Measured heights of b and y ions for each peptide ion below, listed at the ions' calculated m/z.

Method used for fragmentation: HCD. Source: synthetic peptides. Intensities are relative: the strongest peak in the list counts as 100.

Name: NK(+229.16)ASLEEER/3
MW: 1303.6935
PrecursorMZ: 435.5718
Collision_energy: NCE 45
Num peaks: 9
175.119 100 y1
272.176 8 b3 2+
304.162 35 y2
433.204 16 y3
472.308 64 b2
543.345 6 b3
562.247 22 y4
675.331 11 y5
762.363 8 y6

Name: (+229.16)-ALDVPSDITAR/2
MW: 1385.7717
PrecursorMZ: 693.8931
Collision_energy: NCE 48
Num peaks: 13
175.119 46 y1
246.156 9 y2
301.207 37 b1
347.204 6 y3
414.291 14 b2
460.288 42 y4
529.318 100 b3
575.315 2 y5
628.387 22 b4
662.347 1 y6
759.400 7 y7
858.468 12 y8
927.498 7 b7

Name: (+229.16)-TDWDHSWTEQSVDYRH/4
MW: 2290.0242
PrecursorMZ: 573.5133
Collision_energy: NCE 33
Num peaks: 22
156.077 100 y1
238.124 15 y3 2+
295.638 7 y4 2+
312.178 6 y2
345.172 6 y5 2+
388.688 4 y6 2+
442.709 36 b5 2+
446.245 24 b2
475.241 79 y3
486.225 56 b6 2+
579.264 23 b7 2+
590.268 90 y4
629.788 23 b8 2+
632.324 6 b3
689.337 18 y5
694.309 43 b9 2+
747.351 54 b4
758.339 17 b10 2+
776.369 33 y6
884.410 17 b5
904.427 6 y7
971.442 13 b6

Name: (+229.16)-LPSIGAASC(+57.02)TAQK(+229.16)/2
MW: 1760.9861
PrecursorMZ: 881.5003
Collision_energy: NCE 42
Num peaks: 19
343.254 100 b1
376.276 54 y1
440.307 7 b2
504.334 25 y2
527.339 22 b3
575.371 22 y3
640.423 5 b4
676.419 13 y4
697.445 9 b5
768.482 6 b6
836.450 7 y5
839.519 3 b7
923.482 10 y6
926.551 2 b8
994.519 6 y7
1065.556 3 y8
1086.582 2 b9
1122.578 6 y9
1419.746 4 y12

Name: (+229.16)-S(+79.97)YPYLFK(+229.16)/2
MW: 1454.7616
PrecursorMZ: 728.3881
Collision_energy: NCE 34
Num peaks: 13
376.276 61 y1
397.169 67 b1
448.776 6 y5 2+
523.344 62 y2
530.307 3 y6 2+
560.232 8 b2
636.428 32 y3
799.492 12 y4
820.348 4 b4
896.544 100 y5
933.432 5 b5
1059.608 32 y6
1080.500 3 b6

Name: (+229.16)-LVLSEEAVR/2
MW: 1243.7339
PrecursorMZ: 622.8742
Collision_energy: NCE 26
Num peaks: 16
175.119 100 y1
274.187 5 y2
343.254 79 b1
345.224 73 y3
442.323 55 b2
474.267 69 y4
555.407 33 b3
603.310 7 y5
642.439 13 b4
690.342 29 y6
771.481 57 b5
803.426 49 y7
900.524 69 b6
902.494 68 y8
971.561 56 b7
1070.630 45 b8

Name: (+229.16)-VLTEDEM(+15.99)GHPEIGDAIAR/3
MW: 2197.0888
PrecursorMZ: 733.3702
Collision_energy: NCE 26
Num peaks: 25
175.119 8 y1
329.239 4 b1
430.277 25 y4
442.323 3 b2
471.256 20 y9 2+
539.786 3 y10 2+
568.296 3 y11 2+
602.326 9 y6
629.303 99 b9 2+
641.814 9 y12 2+
706.335 24 y13 2+
715.410 10 y7
742.350 4 b11 2+
787.440 21 b5
798.892 9 b12 2+
884.917 27 b14 2+
916.482 9 b6
920.435 3 b15 2+
935.436 5 y17 2+
941.505 100 y9
976.977 3 b16 2+
1012.496 4 b17 2+
1063.518 4 b7
1120.539 11 b8
1257.598 3 b9

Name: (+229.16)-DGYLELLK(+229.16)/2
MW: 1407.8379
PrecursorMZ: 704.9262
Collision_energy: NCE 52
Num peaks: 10
345.197 81 b1
376.276 42 y1
402.219 82 b2
489.360 17 y2
565.282 100 b3
602.444 7 y3
678.366 41 b4
731.486 2 y4
807.409 34 b5
920.493 2 b6

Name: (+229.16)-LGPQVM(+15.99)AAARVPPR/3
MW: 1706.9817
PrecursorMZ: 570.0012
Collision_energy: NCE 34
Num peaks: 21
175.119 85 y1
272.172 11 y2
312.701 6 y5 2+
343.254 57 b1
348.219 8 y6 2+
369.224 72 y3
383.738 9 y7 2+
400.276 60 b2
419.256 32 y8 2+
468.293 30 y4
492.774 5 y9 2+
497.328 10 b3
620.855 25 b10 2+
624.394 22 y5
625.387 100 b4
654.864 14 y12 2+
670.390 25 b11 2+
683.375 41 y13 2+
718.916 6 b12 2+
724.456 47 b5
767.442 12 b13 2+

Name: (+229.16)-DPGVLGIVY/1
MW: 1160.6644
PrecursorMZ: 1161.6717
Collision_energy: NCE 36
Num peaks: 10
281.150 2 y2
345.197 100 b1
442.250 6 b2
499.271 50 b3
598.340 67 b4
711.424 33 b5
768.445 78 b6
817.482 2 y8
881.529 23 b7
980.598 6 b8

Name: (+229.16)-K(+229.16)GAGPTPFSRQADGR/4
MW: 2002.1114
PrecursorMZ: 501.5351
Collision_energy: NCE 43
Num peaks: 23
175.119 13 y1
232.140 100 y2
294.218 4 b1 2+
322.728 6 b2 2+
347.167 4 y3
351.686 1 y6 2+
358.247 11 b3 2+
386.758 53 b4 2+
395.202 1 y7 2+
418.204 6 y4
435.284 5 b5 2+
485.808 43 b6 2+
486.626 3 b10 3+
517.262 4 y9 2+
546.263 8 y5
552.991 1 b12 3+
587.428 1 b1
591.333 16 b13 3+
607.869 5 b8 2+
610.341 4 b14 3+
644.823 2 y12 2+
651.385 2 b9 2+
708.853 5 y14 2+

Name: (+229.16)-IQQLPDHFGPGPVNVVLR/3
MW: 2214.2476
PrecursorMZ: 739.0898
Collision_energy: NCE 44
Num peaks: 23
175.119 24 y1
288.203 5 y2
343.254 43 b1
387.271 6 y3
471.313 68 b2
486.340 5 y4
531.301 5 b7 2+
599.371 100 b3
600.383 38 y5
633.346 2 b9 2+
646.367 1 y12 2+
699.451 3 y6
710.383 2 b11 2+
712.456 42 b4
796.504 8 y7
809.508 1 b5
853.525 11 y8
924.535 35 b6
950.578 16 y9
1007.600 25 y10
1061.594 2 b7
1154.668 10 y11
1291.727 2 y12